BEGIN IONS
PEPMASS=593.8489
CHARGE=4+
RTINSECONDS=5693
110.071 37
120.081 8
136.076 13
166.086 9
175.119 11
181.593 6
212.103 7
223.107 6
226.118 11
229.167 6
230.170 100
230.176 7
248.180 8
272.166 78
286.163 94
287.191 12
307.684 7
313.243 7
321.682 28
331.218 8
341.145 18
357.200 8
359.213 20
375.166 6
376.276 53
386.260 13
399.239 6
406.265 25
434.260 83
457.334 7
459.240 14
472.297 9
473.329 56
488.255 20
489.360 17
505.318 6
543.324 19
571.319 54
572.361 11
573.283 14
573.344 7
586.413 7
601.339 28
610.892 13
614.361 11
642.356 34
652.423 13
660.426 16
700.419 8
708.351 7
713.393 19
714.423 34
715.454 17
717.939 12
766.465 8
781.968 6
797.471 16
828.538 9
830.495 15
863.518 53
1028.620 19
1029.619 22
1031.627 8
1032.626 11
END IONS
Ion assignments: 376.28: y1; 489.36: y2; 652.42: y3; 766.47: y4; 863.52: y5; 610.89: y6++; 660.43: y7++; 717.94: y8++; 781.97: y9++; 830.50: y10++; 287.19: b1; 434.26: b2; 571.32: b3; 286.16: b3++; 642.36: b4; 321.68: b4++; 713.39: b5; 357.20: b5++; 406.27: a2; 543.32: a3; 614.36: a4; 212.10: internal PN; 226.12: internal PQ; 341.15: internal PQD; 375.17: internal PNY; 457.33: internal VK[TMT6plex]; 572.36: internal DVK[TMT6plex]; 700.42: internal QDVK[TMT6plex]; 797.47: internal PQDVK[TMT6plex]; 110.07: Imm-H; 120.08: Imm-F; 136.08: Imm-Y; 230.17: whole tag
Candidates:
1) [TMT6plex]-GFHAAPQDVK[TMT6plex]PNYLK[TMT6plex] | near certain
Modified residues: a TMT 6/10/11-plex tag on the N-terminus, a TMT 6/10/11-plex tag on K10 and a TMT 6/10/11-plex tag on K15 | Mass error: +1.9 ppm | Intensity explained: 63% | Backbone bonds with an ion: 14 of 14 | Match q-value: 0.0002 | Neutral mass: 2371.366 Da | Order not fixed by the main ion series: none

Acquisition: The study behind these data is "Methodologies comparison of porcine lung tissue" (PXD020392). This sample is of Sus scrofa domesticus origin. Lung proteins extracted by boiling in SDS/NP-40 lysis buffer, BCA and in-gel quantitation, TMT 11-plex labelling, peptide fractionation, Orbitrap LC-MS with MS2, SPS-MS3 or RTS-MS3 acquisition. The sample: material: lung tissue; tmt mix: control and hydrogen sulfide inhalation lung samples; fraction: fraction 4. The digesting enzyme was trypsin. Spectra were recorded on Orbitrap Fusion Lumos using HCD fragmentation.